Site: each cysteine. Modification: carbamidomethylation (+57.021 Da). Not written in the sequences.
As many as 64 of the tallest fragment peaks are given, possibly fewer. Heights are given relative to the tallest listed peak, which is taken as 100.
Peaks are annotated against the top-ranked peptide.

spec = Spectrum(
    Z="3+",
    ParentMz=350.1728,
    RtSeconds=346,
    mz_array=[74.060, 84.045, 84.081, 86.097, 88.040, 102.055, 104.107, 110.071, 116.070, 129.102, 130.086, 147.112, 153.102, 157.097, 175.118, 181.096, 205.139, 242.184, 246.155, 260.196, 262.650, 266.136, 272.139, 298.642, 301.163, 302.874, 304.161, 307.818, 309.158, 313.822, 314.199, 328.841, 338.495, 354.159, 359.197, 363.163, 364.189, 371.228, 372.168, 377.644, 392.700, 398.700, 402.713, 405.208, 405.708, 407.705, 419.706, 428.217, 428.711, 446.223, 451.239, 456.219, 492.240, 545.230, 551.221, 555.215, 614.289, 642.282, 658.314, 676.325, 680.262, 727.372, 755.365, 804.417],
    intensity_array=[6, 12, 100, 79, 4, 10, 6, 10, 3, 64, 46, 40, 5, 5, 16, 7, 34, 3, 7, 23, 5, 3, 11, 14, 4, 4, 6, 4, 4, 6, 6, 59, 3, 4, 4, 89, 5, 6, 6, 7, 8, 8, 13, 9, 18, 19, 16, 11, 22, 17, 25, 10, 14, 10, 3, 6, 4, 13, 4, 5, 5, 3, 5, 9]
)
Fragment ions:
84.081 → immonium K-NH3
86.097 → immonium L/I
129.102 → y1-H2O
328.841 → p-CH4SO³⁺
130.086 → y1-NH3
147.112 → y1
451.239 → y8²⁺
260.196 → y2
402.713 → y7²⁺
642.282 → internal PSGRDE
84.045 → immonium E-H2O
102.055 → immonium E
804.417 → y7
181.096 → b2-CH4SO
371.228 → y3-H2O
74.060 → y1²⁺
88.040 → immonium D
359.197 → y6²⁺
301.163 → y8³⁺
242.184 → y2-H2O
Peptide: M(ox)PSGRDELK
ID confidence: 99%
Modifications: oxidation on M1; Monoisotopic mass: 1047.5019 Da; Precursor error: -5.1 ppm; Explained intensity: 53%; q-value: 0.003; Source protein: Collagen alpha-1(VI) chain (Col6a1, Q04857); Species: Mus musculus; Order not fixed by the main ion series: G4-E7

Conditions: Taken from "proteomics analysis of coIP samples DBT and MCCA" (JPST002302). Taxonomy: Mus musculus. Sample details: genotype: wild type; treatment: anti-MCCA antibody pull-down. Proteolytic enzyme: trypsin. Acquired on Q Exactive with HCD.